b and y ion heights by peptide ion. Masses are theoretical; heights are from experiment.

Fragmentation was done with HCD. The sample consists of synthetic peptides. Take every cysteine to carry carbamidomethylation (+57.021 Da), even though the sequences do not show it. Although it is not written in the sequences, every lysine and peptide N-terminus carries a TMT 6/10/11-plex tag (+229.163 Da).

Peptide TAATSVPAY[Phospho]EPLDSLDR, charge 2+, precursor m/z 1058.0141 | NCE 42
- 175.119 [0.720] "y1+"
- 290.146 [0.080] "y2+"
- 331.218 [0.430] "b1+"
- 402.255 [0.480] "b2+"
- 403.230 [0.050] "y3+"
- 473.292 [0.410] "b3+"
- 490.262 [1.000] "y4+"
- 574.340 [0.390] "b4+"
- 605.289 [0.130] "y5+"
- 661.372 [0.620] "b5+"
- 718.373 [0.020] "y6+"
- 760.440 [0.250] "b6+"
- 815.426 [0.320] "y7+"
- 928.530 [0.040] "b8+"
- 944.468 [0.030] "y8+"
- 1171.560 [0.010] "b9+"
- 1300.602 [0.020] "b10+"
- 1355.588 [0.100] "y11+"
- 1541.688 [0.010] "y13+"

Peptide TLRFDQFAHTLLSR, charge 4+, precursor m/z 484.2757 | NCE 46
- 175.119 [0.320] "y1+"
- 262.151 [0.110] "y2+"
- 300.705 [0.080] "b3++"
- 331.218 [0.110] "b1+"
- 358.201 [0.090] "y9+++"
- 374.239 [0.020] "b4++"
- 375.235 [0.260] "y3+"
- 431.753 [1.000] "b5++"
- 444.302 [0.090] "b2+"
- 488.319 [0.220] "y4+"
- 495.782 [0.510] "b6++"
- 569.316 [0.230] "b7++"
- 589.367 [0.280] "y5+"
- 604.835 [0.170] "b8++"
- 726.426 [0.050] "y6+"
- 862.498 [0.050] "b5+"
- 990.557 [0.040] "b6+"

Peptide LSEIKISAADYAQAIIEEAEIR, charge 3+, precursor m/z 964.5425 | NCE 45
- 175.119 [0.550] "y1+"
- 288.203 [0.590] "y2+"
- 343.254 [0.290] "b1+"
- 417.246 [0.040] "y3+"
- 430.286 [0.200] "b2+"
- 488.283 [0.300] "y4+"
- 515.339 [0.310] "b5++"
- 559.329 [0.620] "b3+"
- 571.881 [0.170] "b6++"
- 615.397 [0.240] "b7++"
- 617.325 [0.220] "y5+"
- 650.916 [0.140] "b8++"
- 672.413 [0.280] "b4+"
- 686.434 [0.120] "b9++"
- 743.948 [1.000] "b10++"
- 746.368 [0.130] "y6+"
- 825.479 [0.240] "b11++"
- 859.452 [0.180] "y7+"
- 860.998 [0.230] "b12++"
- 925.027 [0.160] "b13++"
- 960.546 [0.050] "b14++"
- 972.536 [0.130] "y8+"
- 1029.671 [0.100] "b5+"
- 1043.573 [0.170] "y9+"
- 1110.607 [0.010] "y18++"
- 1142.755 [0.050] "b6+"
- 1171.632 [0.070] "y10+"
- 1229.787 [0.020] "b7+"
- 1242.669 [0.110] "y11+"
- 1300.824 [0.010] "b8+"
- 1405.732 [0.200] "y12+"
- 1486.888 [0.030] "b10+"
- 1520.759 [0.030] "y13+"
- 1591.796 [0.040] "y14+"
- 1662.833 [0.020] "y15+"
- 1749.865 [0.040] "y16+"
- 1862.949 [0.020] "y17+"

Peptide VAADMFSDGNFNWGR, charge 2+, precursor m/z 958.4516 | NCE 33
- 175.119 [0.210] "y1+"
- 232.140 [0.050] "y2+"
- 329.239 [0.580] "b1+"
- 400.276 [0.390] "b2+"
- 418.220 [0.090] "y3+"
- 471.313 [0.210] "b3+"
- 532.263 [0.050] "y4+"
- 586.340 [0.750] "b4+"
- 679.331 [0.040] "y5+"
- 717.380 [0.250] "b5+"
- 850.395 [1.000] "y7+"
- 864.449 [0.200] "b6+"
- 951.481 [0.050] "b7+"
- 965.422 [0.070] "y8+"
- 1052.454 [0.120] "y9+"
- 1066.508 [0.300] "b8+"
- 1199.523 [0.120] "y10+"
- 1330.563 [0.330] "y11+"
- 1445.590 [0.040] "y12+"
- 1516.627 [0.040] "y13+"
- 1587.665 [0.210] "y14+"

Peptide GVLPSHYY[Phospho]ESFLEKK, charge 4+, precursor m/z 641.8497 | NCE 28
- 287.192 [0.020] "b1+"
- 367.270 [0.240] "y2++"
- 376.276 [0.090] "y1+"
- 386.260 [0.070] "b2+"
- 410.748 [1.000] "b6++"
- 431.792 [0.170] "y3++"
- 488.334 [0.230] "y4++"
- 492.279 [0.470] "b7++"
- 499.344 [0.300] "b3+"
- 561.868 [0.200] "y5++"
- 582.304 [0.720] "y9+++"
- 605.384 [0.380] "y6++"
- 613.794 [0.320] "b8++"
- 627.990 [0.490] "y10+++"
- 657.001 [0.020] "y11+++"
- 669.905 [0.360] "y7++"
- 678.315 [0.190] "b9++"
- 683.429 [0.310] "b5+"
- 689.352 [0.240] "y12+++"
- 721.831 [0.040] "b10++"
- 727.046 [0.030] "y13+++"
- 730.374 [0.050] "b14+++"
- 791.420 [0.460] "y8++"
- 820.488 [0.130] "b6+"
- 872.952 [0.490] "y9++"
- 916.429 [0.030] "b13++"
- 984.997 [0.010] "y11++"

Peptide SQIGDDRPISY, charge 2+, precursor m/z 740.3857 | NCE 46
- 182.081 [0.180] "y1+"
- 269.113 [0.160] "y2+"
- 317.202 [0.540] "b1+"
- 445.261 [1.000] "b2+"
- 479.250 [0.080] "y4+"
- 558.345 [0.330] "b3+"
- 615.366 [0.190] "b4+"
- 635.351 [0.340] "y5+"
- 730.393 [0.410] "b5+"
- 750.378 [0.440] "y6+"
- 845.420 [0.400] "b6+"
- 922.427 [0.060] "y8+"
- 1035.510 [0.050] "y9+"

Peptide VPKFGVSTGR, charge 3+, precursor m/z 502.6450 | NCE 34
- 175.119 [0.090] "y1+"
- 329.239 [0.340] "b1+"
- 392.278 [0.050] "b3++"
- 420.220 [0.030] "y4+"
- 465.812 [0.050] "b4++"
- 494.323 [0.090] "b5++"
- 519.289 [0.010] "y5+"
- 540.822 [0.030] "y8++"
- 543.857 [0.100] "b6++"
- 576.310 [0.030] "y6+"
- 587.373 [0.090] "b7++"
- 589.348 [1.000] "y9++"
- 637.897 [0.060] "b8++"
- 666.408 [0.100] "b9++"
- 723.378 [0.020] "y7+"

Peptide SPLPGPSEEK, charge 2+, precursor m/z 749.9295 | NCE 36
- 317.202 [0.460] "b1+"
- 376.276 [0.150] "y1+"
- 409.727 [0.090] "y5++"
- 414.255 [0.040] "b2+"
- 438.237 [0.030] "y6++"
- 486.764 [0.420] "y7++"
- 505.318 [0.130] "y2+"
- 527.339 [0.520] "b3+"
- 543.306 [0.030] "y8++"
- 591.832 [0.040] "y9++"
- 634.361 [0.050] "y3+"
- 681.413 [0.060] "b5+"
- 721.393 [0.040] "y4+"
- 818.446 [0.180] "y5+"
- 865.498 [0.010] "b7+"
- 875.467 [0.140] "y6+"
- 972.520 [1.000] "y7+"
- 994.541 [0.030] "b8+"
- 1085.604 [0.050] "y8+"
- 1123.583 [0.040] "b9+"
- 1182.657 [0.300] "y9+"